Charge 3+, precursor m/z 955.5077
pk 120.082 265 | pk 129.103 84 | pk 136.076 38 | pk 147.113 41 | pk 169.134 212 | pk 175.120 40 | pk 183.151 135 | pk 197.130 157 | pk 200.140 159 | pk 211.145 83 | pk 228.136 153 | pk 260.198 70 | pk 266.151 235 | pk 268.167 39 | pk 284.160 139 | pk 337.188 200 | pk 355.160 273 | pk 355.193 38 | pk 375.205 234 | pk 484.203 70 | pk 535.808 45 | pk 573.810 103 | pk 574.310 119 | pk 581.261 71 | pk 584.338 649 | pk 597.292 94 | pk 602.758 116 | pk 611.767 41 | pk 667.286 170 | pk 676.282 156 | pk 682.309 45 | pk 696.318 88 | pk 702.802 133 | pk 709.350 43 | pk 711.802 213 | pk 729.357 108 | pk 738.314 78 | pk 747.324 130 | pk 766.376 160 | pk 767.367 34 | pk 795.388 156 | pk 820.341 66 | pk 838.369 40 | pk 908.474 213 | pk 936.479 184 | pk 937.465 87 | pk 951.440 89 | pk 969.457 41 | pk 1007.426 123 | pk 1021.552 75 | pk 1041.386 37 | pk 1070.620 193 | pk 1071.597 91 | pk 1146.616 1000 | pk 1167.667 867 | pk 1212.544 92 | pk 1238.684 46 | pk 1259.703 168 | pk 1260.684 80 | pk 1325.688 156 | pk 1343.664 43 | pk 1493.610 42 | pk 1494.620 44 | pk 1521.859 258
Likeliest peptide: NLFPEQPETSSIPVSAPPAATEEVILK [0.90]
Modifications: none
Theoretical neutral mass: 2863.4855 Da
Precursor mass error: +5.5 ppm
Matched intensity: 46%
Neutral mass: 2863.501 Da
Annotation:
pk 120.082 265 immonium F | pk 129.103 84 y1-H2O | pk 136.076 38 n/a | pk 147.113 41 y1 | pk 169.134 212 n/a | pk 175.120 40 n/a | pk 183.151 135 n/a | pk 197.130 157 n/a | pk 200.140 159 a2 | pk 211.145 83 n/a | pk 228.136 153 b2 | pk 260.198 70 y2 | pk 266.151 235 APP internal | pk 268.167 39 n/a | pk 284.160 139 PVS internal | pk 337.188 200 APPA internal | pk 355.160 273 PEQ internal | pk 355.193 38 n/a | pk 375.205 234 b3 | pk 484.203 70 EQPE internal | pk 535.808 45 y10++ | pk 573.810 103 n/a | pk 574.310 119 n/a | pk 581.261 71 PEQPE internal | pk 584.338 649 y11++ | pk 597.292 94 n/a | pk 602.758 116 n/a | pk 611.767 41 n/a | pk 667.286 170 n/a | pk 676.282 156 n/a | pk 682.309 45 PEQPET internal | pk 696.318 88 n/a | pk 702.802 133 n/a | pk 709.350 43 n/a | pk 711.802 213 n/a | pk 729.357 108 b6 | pk 738.314 78 n/a | pk 747.324 130 n/a | pk 766.376 160 n/a | pk 767.367 34 n/a | pk 795.388 156 n/a | pk 820.341 66 n/a | pk 838.369 40 n/a | pk 908.474 213 n/a | pk 936.479 184 n/a | pk 937.465 87 n/a | pk 951.440 89 n/a | pk 969.457 41 n/a | pk 1007.426 123 n/a | pk 1021.552 75 n/a | pk 1041.386 37 n/a | pk 1070.620 193 y10 | pk 1071.597 91 n/a | pk 1146.616 1000 n/a | pk 1167.667 867 y11 | pk 1212.544 92 b11-H2O | pk 1238.684 46 y12 | pk 1259.703 168 n/a | pk 1260.684 80 n/a | pk 1325.688 156 n/a | pk 1343.664 43 b12 | pk 1493.610 42 n/a | pk 1494.620 44 n/a | pk 1521.859 258 y15

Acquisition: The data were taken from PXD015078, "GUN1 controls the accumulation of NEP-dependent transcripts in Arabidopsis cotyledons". The sample under study is from Arabidopsis thaliana. Peptides were generated by digestion with trypsin. Instrument of acquisition: Q Exactive.